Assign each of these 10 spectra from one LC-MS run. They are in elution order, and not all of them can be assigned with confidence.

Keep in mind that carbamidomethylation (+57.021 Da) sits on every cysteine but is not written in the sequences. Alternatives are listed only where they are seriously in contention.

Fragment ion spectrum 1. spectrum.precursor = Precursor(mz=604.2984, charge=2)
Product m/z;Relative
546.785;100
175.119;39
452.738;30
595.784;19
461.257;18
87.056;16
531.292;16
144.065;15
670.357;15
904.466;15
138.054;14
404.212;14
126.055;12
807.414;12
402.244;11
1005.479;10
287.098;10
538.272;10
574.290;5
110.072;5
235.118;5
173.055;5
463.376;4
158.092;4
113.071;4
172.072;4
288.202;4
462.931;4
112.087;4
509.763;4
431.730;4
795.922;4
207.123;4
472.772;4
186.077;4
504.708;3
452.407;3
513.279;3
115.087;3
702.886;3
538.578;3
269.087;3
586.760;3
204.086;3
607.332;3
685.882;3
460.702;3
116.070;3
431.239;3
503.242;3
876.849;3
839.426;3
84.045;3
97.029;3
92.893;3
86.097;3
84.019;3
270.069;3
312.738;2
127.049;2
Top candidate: N[Deamidated]GNPHRENLR
Certainty: 99%
Cleavages seen: 7 of 9; Protein match: Angiogenin (ANG, P03950); Neutral mass: 1206.582 Da; Residues the ladder does not order: P4-R6
Peak identities: imm(E-H2O) = 84.045, imm(L/I) = 86.097, imm(N) = 87.056, imm(H) = 110.072, imm(R-NH3) = 112.087, y1-NH3 = 158.092, GN internal = 172.072, b2 = 173.055, y1 = 175.119, PH-CO internal = 207.123, PH internal = 235.118, b3-H2O = 269.087, b3-NH3 = 270.069, b3 = 287.098, y2 = 288.202, y3 = 402.244, y6-NH3 2+ = 404.212, y7-NH3 2+ = 452.738, b8 2+ = 460.702, y7 2+ = 461.257, y8-NH3 2+ = 509.763, y4-H2O = 513.279, y4 = 531.292, y9-NH3 2+ = 538.272, y9 2+ = 546.785, precursor-NH3 2+ = 595.784, y5-NH3 = 670.357, y6-NH3 = 807.414, y7-NH3 = 904.466

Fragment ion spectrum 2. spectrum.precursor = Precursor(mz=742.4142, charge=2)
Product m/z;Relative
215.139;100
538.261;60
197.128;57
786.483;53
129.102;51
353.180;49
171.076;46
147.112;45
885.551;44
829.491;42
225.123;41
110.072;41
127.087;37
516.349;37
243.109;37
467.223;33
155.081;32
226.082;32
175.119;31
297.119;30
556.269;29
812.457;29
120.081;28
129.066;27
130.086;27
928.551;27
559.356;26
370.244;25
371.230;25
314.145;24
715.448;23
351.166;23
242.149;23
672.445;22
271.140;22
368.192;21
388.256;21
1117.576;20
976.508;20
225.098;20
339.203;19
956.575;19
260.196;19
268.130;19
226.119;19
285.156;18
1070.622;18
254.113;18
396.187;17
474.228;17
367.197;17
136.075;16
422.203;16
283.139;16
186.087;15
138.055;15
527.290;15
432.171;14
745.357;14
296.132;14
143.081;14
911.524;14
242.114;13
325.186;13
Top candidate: EIQNAVNGVK[Carbamyl]QIK
Certainty: 85%
Cleavages seen: 7 of 12; Protein match: Clusterin (CLU, P10909); Neutral mass: 1482.814 Da; Residues the ladder does not order: E1-A5, G8-V9
Peak identities: y1-H2O = 129.102, y1-NH3 = 130.086, y1 = 147.112, a2 = 215.139, b2-H2O = 225.123, y2 = 260.196, VNG internal = 271.140, NAV internal = 285.156, QNA internal = 314.145, b3-H2O = 353.180, y3-H2O = 370.244, y3-NH3 = 371.230, y3 = 388.256, b4-H2O = 467.223, b5-H2O = 538.261, b5 = 556.269, y4 = 559.356, y6 = 715.448, y7-NH3 = 812.457, y7 = 829.491, y8-NH3 = 911.524, y8 = 928.551

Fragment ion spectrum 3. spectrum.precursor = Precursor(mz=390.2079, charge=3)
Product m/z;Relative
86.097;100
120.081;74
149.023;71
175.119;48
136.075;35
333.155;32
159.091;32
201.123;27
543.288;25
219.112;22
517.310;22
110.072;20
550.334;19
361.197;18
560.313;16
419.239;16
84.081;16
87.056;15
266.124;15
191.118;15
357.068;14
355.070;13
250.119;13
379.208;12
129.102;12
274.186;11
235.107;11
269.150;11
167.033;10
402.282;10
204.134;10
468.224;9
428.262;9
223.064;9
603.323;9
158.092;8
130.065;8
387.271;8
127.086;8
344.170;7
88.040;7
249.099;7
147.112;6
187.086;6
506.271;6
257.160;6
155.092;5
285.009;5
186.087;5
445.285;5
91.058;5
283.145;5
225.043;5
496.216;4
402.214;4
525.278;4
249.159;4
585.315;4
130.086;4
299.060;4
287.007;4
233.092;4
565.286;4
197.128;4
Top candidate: HQLWPSPFR with an M+1 precursor
Certainty: 99%
Cleavages seen: 6 of 8; Protein match: Growth/differentiation factor 10 (GDF10, P55107); Neutral mass: 1167.602 Da (M+1 peak); Residues the ladder does not order: H1-Q2, P7-F8
Peak identities: imm(L/I) = 86.097, imm(H) = 110.072, imm(F) = 120.081, y1-NH3 = 158.092, imm(W) = 159.091, y1 = 175.119, b2-NH3 = 249.099, b2 = 266.124, b4 2+ = 283.145, b3-H2O = 361.197, b3 = 379.208, y3-NH3 = 402.214, y3 = 419.239, WPSP internal = 468.224, y4 = 506.271, QLWP internal = 525.278, b4 = 565.286, y5-H2O = 585.315, y5 = 603.323

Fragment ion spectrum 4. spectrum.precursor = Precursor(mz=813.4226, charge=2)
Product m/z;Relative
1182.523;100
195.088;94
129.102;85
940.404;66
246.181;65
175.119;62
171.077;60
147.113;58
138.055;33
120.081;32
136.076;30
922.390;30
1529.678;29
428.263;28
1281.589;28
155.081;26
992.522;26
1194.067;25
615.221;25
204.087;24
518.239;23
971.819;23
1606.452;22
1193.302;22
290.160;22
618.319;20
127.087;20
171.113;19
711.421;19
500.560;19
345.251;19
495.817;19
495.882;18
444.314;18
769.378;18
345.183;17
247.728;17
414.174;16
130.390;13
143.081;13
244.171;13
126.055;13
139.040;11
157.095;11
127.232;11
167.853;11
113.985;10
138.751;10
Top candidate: HGIEDSEATLEVVVK
Certainty: 90%
Cleavages seen: 6 of 14; Protein match: Aggrecan core protein (ACAN, P16112); Neutral mass: 1624.831 Da; Peptide ends: one end was not made by the enzyme; Residues the ladder does not order: H1-G2, I3-T9, L10-E11
Peak identities: y1-H2O = 129.102, y1 = 147.113, b2 = 195.088, y2 = 246.181, b3-H2O = 290.160, y3 = 345.251, y4 = 444.314, b10-H2O 2+ = 518.239, b9-H2O = 922.390, b9 = 940.404, b11 = 1182.523, b12 = 1281.589

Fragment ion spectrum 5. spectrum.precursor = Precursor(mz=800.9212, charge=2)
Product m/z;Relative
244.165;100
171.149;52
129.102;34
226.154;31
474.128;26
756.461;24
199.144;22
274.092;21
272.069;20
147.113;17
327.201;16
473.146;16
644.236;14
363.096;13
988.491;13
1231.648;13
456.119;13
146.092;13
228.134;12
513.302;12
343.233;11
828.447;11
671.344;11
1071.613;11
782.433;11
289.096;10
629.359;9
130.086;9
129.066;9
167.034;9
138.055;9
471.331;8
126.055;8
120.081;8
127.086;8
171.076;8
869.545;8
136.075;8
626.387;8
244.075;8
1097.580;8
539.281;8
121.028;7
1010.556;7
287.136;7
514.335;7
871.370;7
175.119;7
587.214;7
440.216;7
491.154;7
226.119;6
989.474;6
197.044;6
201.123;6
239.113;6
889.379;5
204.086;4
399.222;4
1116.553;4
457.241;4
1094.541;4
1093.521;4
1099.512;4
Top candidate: no peptide assigned
Neutral mass: 1599.828 Da

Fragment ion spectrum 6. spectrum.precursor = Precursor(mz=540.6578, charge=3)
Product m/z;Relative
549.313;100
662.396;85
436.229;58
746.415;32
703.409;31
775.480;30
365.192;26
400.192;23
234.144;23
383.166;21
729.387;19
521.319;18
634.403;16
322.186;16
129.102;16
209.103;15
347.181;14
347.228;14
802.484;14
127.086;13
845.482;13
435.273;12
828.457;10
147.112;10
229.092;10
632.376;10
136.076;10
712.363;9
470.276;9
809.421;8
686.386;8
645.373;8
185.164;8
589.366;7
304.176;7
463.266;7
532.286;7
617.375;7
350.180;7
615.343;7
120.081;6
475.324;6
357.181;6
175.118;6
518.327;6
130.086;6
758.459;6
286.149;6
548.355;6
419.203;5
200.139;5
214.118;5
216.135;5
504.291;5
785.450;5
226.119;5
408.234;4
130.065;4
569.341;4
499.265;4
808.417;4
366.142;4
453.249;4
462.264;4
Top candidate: NLHALILVNNK[Carbamyl]ISK
Certainty: 90%
Cleavages seen: 11 of 13; Protein match: Decorin (DCN, P07585); Neutral mass: 1618.952 Da; Residues the ladder does not order: N1-H3
Peak identities: y1-H2O = 129.102, y1-NH3 = 130.086, y1 = 147.112, a2 = 200.139, HA internal = 209.103, VN internal = 214.118, y2-H2O = 216.135, NN internal = 229.092, y2 = 234.144, NK[Carbamyl] internal = 286.149, LHA internal = 322.186, b3-H2O = 347.181, y3 = 347.228, b3 = 365.192, NNK[Carbamyl] internal = 400.192, a4 = 408.234, b4-NH3 = 419.203, LHAL internal = 435.273, b4 = 436.229, VNNK[Carbamyl] internal = 499.265, y4 = 518.327, a5 = 521.319, b5-NH3 = 532.286, b5 = 549.313, y5-NH3 = 615.343, y5 = 632.376, a6 = 634.403, b6-NH3 = 645.373, b6 = 662.396, y6-NH3 = 729.387, y6 = 746.415, b7-NH3 = 758.459, b7 = 775.480, y7-NH3 = 828.457, y7 = 845.482

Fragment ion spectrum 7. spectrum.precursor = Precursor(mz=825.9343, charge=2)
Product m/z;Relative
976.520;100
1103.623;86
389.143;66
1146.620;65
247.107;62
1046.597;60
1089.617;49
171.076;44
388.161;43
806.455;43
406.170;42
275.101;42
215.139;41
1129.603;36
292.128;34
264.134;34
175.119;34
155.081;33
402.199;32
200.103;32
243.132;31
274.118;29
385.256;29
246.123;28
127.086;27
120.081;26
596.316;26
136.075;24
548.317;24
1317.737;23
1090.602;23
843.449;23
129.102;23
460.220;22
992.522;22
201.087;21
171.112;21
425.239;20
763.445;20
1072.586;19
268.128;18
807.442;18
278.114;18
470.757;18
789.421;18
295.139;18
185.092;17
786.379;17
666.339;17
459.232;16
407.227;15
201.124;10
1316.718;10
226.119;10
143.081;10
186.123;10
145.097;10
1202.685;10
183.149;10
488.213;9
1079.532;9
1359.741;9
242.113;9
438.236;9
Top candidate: QYNVGPSVSK[Carbamyl]YPLR
Certainty: 90%
Cleavages seen: 8 of 13; Protein match: Fibronectin (FN1, P02751); Neutral mass: 1649.854 Da; Residues the ladder does not order: Q1-Y2, P6-V8, S9-K10, P12-L13
Peak identities: imm(Y) = 136.075, y1 = 175.119, GPS internal = 242.113, a2 = 264.134, b2-H2O = 274.118, b2-NH3 = 275.101, b2 = 292.128, y3 = 385.256, b3-H2O = 388.161, b3-NH3 = 389.143, b3 = 406.170, b4-NH3 = 488.213, y4 = 548.317, y6-NH3 = 789.421, y6 = 806.455, y9-NH3 = 1072.586, y9 = 1089.617, y10-NH3 = 1129.603, y10 = 1146.620, y12 = 1359.741

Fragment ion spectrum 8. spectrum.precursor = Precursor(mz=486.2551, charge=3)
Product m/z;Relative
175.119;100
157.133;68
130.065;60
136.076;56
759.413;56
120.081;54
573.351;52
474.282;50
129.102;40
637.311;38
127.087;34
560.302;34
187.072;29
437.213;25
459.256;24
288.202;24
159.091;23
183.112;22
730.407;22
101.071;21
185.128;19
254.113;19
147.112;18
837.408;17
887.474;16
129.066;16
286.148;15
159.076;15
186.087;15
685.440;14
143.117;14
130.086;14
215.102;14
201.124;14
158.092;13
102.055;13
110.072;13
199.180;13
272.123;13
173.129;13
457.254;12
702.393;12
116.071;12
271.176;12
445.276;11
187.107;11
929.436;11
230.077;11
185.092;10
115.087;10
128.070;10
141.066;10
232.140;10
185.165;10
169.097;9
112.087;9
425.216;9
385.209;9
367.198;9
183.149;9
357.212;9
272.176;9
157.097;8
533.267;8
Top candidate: PSSLGQGAGEVWLR
Certainty: 99%
Cleavages seen: 10 of 13; Protein match: Fibroblast growth factor-binding protein 2 (FGFBP2, Q9BYJ0); Neutral mass: 1455.743 Da; Residues the ladder does not order: P1-S2, G5-Q6, G7-A8
Peak identities: imm(Q) = 101.071, imm(E) = 102.055, imm(R-NH3) = 112.087, a2 = 157.097, y1-NH3 = 158.092, imm(W) = 159.091, y1 = 175.119, b2 = 185.092, GAG internal = 186.087, b3-H2O = 254.113, y2-NH3 = 271.176, b3 = 272.123, y2 = 288.202, a4 = 357.212, b4-H2O = 367.198, b4 = 385.209, y3-NH3 = 457.254, y3 = 474.282, y4 = 573.351, y5 = 702.393, y6 = 759.413, y8 = 887.474

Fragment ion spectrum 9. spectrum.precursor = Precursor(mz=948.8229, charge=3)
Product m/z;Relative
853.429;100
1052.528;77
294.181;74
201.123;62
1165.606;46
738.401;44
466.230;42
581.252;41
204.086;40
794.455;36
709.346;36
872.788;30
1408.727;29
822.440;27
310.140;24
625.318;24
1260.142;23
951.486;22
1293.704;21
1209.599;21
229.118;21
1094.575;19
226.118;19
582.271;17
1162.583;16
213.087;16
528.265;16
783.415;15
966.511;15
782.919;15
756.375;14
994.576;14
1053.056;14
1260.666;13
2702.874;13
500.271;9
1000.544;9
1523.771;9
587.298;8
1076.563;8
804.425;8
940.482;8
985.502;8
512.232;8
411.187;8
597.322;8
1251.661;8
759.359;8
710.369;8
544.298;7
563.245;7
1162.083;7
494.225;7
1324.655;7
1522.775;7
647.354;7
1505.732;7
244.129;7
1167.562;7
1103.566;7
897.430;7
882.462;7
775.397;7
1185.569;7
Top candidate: DLPPDTTLLDLQNN[Deamidated]KITEIKDGDFK
Certainty: 95%
Other contenders: DLPPDTTLLDLQN[Deamidated]NKITEIKDGDFK 5%
Same sequence; the site is what is uncertain.
Cleavages seen: 17 of 24; Protein match: Decorin (DCN, P07585); Neutral mass: 2843.447 Da; Residues the ladder does not order: D1-L2, P4-T7, L11-Q12, G22-D23, F24-K25
Peak identities for the first candidate: a2 = 201.123, PD internal = 213.087, b2 = 229.118, N[Deamidated]K internal = 244.129, y2 = 294.181, PPD internal = 310.140, PPDT internal = 411.187, y4 = 466.230, PPDTT internal = 512.232, PDTTL internal = 528.265, y5-H2O = 563.245, y5 = 581.252, PPDTTL internal = 625.318, y11 2+ = 647.354, y6 = 709.346, y7-H2O = 804.425, y7 = 822.440, b8 = 853.429, y23 3+ = 872.788, y15 2+ = 882.462, y8 = 951.486, b9 = 966.511, y9 = 1052.528, y18 2+ = 1053.056, y19-H2O 2+ = 1094.575, y10 = 1165.606, y22 2+ = 1260.142, y11 = 1293.704, y12 = 1408.727, y13-NH3 = 1505.732, y13 = 1522.775, y13 M+1 = 1523.771

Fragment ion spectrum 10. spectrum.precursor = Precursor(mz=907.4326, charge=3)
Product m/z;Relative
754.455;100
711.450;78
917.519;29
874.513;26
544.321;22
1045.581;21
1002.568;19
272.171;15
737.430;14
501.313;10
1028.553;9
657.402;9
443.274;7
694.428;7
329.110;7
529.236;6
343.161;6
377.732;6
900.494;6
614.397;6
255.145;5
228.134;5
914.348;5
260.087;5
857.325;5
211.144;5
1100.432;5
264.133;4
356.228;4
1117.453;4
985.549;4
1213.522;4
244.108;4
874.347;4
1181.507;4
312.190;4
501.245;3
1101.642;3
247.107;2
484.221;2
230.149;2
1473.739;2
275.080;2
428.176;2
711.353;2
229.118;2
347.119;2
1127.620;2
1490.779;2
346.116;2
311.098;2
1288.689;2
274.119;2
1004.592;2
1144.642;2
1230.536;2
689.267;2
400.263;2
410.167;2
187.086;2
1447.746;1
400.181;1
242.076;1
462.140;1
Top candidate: GGLDWCNAGWLSDGSVQYPITK[Carbamyl]PR
Certainty: 90%
Cleavages seen: 16 of 23; Protein match: Hyaluronan and proteoglycan link protein 1 (HAPLN1, P10915); Neutral mass: 2719.276 Da; Residues the ladder does not order: G1-L3, N7-A8, G9-W10, S12-D13, G14-S15, P23-R24
Peak identities: PI internal = 211.144, b3 = 228.134, LD internal = 229.118, SDG-H2O internal = 242.076, GW internal = 244.108, y2-NH3 = 255.145, SDG internal = 260.087, y2 = 272.171, CN internal = 275.080, PIT internal = 312.190, b4 = 343.161, CNA internal = 346.116, WC internal = 347.119, y6 2+ = 377.732, y3 = 443.274, DWC internal = 462.140, a5 = 501.245, b5 = 529.236, y4 = 544.321, y5 = 657.402, b6 = 689.267, y6-NH3 = 737.430, y6 = 754.455, b8-NH3 = 857.325, b8 = 874.347, y7-NH3 = 900.494, b9-NH3 = 914.348, y7 = 917.519, y8-NH3 = 1028.553, y8 = 1045.581, b10-NH3 = 1100.432, b10 = 1117.453, y9-NH3 = 1127.620, y9 = 1144.642, b11-NH3 = 1213.522, b11 = 1230.536, y11 = 1288.689, y13-NH3 = 1473.739, y13 = 1490.779

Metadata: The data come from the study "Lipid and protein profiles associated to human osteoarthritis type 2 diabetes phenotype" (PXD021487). Sample organism: Homo sapiens. Cartilage proteins digested with trypsin; peptides trapped and separated on a PepMap C18 nano column (180 min acetonitrile gradient), Q Exactive positive mode DDA top-10; label-free quantification in Proteome Discoverer 2.2. Sample details: material: cartilage tissue; clinical group: osteoarthritis; extract: tryptic peptide digest. The protease here was trypsin. Peptides were fragmented with HCD and the spectra were recorded on Q Exactive.